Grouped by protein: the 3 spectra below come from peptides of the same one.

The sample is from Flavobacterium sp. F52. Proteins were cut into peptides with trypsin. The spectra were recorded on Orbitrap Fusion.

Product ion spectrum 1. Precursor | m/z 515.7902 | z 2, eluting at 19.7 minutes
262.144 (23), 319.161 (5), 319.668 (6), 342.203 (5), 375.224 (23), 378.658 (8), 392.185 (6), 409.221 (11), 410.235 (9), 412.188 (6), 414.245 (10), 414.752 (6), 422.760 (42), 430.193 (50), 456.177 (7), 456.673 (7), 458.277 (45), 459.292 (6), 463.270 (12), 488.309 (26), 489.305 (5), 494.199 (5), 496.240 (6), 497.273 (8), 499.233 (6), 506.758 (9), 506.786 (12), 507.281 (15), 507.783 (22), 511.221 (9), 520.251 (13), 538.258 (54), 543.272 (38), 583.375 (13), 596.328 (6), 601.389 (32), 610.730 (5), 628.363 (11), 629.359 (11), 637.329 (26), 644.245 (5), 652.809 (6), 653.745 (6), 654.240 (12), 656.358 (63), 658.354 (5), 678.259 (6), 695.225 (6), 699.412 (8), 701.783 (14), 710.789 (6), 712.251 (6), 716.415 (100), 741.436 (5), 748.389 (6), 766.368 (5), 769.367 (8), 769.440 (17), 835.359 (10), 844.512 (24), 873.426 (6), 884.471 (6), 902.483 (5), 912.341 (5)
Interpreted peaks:
y2 +DK: 262.14
y3 +I: 375.22
y4 +I: 488.31
y5 +I: 601.39
y6 +D: 716.42
y7 +K: 844.51
y7 2+: 422.76
y8 2+ +A: 458.28
b4: 430.19
b5 +I: 543.27
b6 +I: 656.36
b7 +I: 769.44
b8 +D: 884.47
y5-H2O: 583.38
y7-NH3 2+: 414.25
b4-H2O: 412.19
a6: 628.36
prec-H2O 2+: 506.79
prec-NH3 2+: 507.28
int(DII): 342.20
Candidate: DAKDIIIDK
Match confidence: very strong, 99%
Could also be: none

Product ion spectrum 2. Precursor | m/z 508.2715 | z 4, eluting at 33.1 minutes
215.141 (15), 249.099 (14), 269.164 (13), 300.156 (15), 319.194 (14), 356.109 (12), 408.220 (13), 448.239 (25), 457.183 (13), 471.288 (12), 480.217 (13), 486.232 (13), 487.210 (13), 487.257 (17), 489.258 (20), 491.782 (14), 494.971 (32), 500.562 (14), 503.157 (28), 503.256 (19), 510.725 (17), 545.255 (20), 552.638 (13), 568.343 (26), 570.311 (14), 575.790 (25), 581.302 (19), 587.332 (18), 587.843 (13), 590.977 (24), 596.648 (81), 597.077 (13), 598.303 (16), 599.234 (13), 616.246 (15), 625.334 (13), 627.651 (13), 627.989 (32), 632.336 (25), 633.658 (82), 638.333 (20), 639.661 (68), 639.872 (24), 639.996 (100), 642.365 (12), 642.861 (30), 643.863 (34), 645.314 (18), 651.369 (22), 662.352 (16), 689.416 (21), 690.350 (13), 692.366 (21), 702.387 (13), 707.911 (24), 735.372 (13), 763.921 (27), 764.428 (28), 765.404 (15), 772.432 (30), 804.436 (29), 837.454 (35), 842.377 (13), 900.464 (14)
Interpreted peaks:
y3 +ATK: 319.19
y4 +E: 448.24
y6 +KL: 689.42
y7 +D: 804.44
y10 2+ +KQI: 587.33
y11 2+ +Q: 651.37
y12 2+ +I: 707.91
y13 2+ +E: 772.43
y15 3+ +DE: 596.65
y16 3+ +E: 639.66
b5: 616.25
b12 2+: 735.37
y11-H2O 2+: 642.37
y11-NH3 2+: 642.86
y13-NH3 2+: 763.92
a2: 215.14
int(EDEE): 503.16
y16 3+ M+1: 640.00
y13-NH3 2+ M+1: 764.43
Candidate: IEDEEIQKQIDKLEATK
Match confidence: very strong, 99%
Could also be: none

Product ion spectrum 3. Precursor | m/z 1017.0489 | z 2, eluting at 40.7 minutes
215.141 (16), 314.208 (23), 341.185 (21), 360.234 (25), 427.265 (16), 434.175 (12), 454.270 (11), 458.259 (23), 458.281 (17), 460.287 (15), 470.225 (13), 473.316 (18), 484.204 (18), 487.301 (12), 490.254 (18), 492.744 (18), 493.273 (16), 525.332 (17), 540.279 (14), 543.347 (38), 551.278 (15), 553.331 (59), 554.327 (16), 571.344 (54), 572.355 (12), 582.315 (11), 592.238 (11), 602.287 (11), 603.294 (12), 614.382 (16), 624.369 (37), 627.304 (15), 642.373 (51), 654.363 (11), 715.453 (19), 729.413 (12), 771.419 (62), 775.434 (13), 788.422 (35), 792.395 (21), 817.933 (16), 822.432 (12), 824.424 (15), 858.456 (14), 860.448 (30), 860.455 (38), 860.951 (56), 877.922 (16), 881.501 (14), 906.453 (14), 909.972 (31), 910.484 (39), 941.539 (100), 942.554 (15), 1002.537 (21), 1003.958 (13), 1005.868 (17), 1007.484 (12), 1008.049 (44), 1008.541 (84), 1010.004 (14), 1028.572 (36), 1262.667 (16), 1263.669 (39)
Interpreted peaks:
y3 +GKR: 360.23
y4 +I: 473.32
y6 +EI: 715.45
y8 +PE: 941.54
y9 +S: 1028.57
y11 +SF: 1262.67
y14 2+ +IAE: 788.42
y16 2+ +SG: 860.45
y17 2+ +V: 909.97
b2 +TI: 215.14
b3 +V: 314.21
b5 +SG: 458.26
b6 +I: 571.34
b7 +A: 642.37
b8 +E: 771.42
b9 +S: 858.46
b6-H2O: 553.33
b7-H2O: 624.37
a6: 543.35
a7: 614.38
prec-H2O 2+: 1008.05
prec-NH3 2+: 1008.54
int(PEEII): 582.32
y16 2+ M+1: 860.95
Candidate: TIVSGIAESFSPEEIIGKR
Match confidence: very strong, 99%
Could also be: none

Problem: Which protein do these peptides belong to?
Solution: Methionine--tRNA ligase (metG, A0AAC9CZI2, Flavobacterium anhuiense).

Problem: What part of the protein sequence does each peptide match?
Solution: DAKDIIIDK (535-543), IEDEEIQKQIDKLEATK (573-589), TIVSGIAESFSPEEIIGKR (646-664).

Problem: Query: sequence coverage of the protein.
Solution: The peptides cover 45 of the 711 residues, i.e. 6%.